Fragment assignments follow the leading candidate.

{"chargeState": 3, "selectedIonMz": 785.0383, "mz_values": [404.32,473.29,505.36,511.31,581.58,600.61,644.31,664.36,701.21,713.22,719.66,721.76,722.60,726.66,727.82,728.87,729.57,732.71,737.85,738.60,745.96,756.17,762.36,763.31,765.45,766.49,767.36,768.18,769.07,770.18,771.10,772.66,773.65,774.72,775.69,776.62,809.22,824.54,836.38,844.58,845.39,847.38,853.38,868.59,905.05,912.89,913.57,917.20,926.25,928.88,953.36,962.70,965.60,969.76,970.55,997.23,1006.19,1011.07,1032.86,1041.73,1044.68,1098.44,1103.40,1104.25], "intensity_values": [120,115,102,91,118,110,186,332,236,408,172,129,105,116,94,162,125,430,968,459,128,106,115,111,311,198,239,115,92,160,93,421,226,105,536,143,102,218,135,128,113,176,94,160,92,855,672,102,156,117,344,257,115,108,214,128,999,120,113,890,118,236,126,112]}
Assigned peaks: [(1006.19, "y18^2"), (1041.73, "y19^2"), (912.89, "y16^2"), (953.36, "y9"), (765.45, "b14^2"), (962.70, "y17^2"), (701.21, "b13^2"), (1098.44, "y20^2"), (824.54, "y8"), (644.31, "b12^2 or y12^2"), (719.66, "y13^2"), (926.25, "b17^2"), (404.32, "y4"), (1011.07, "b19^2"), (809.22, "b15^2")]
Top hit: SAIASVMQQEGYIESFSVAGEK + a sodium ion in place of a proton (+21.982 Da) (site open)
Assignment confidence: 90%

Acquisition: Species in the dataset: Bathymodiolus thermophilus and Bathymodiolus azoricus. Recorded for this sample: material: gill tissue. The peptides result from digestion with trypsin. Low-resolution MS/MS; allow 0.5 m/z on fragment masses.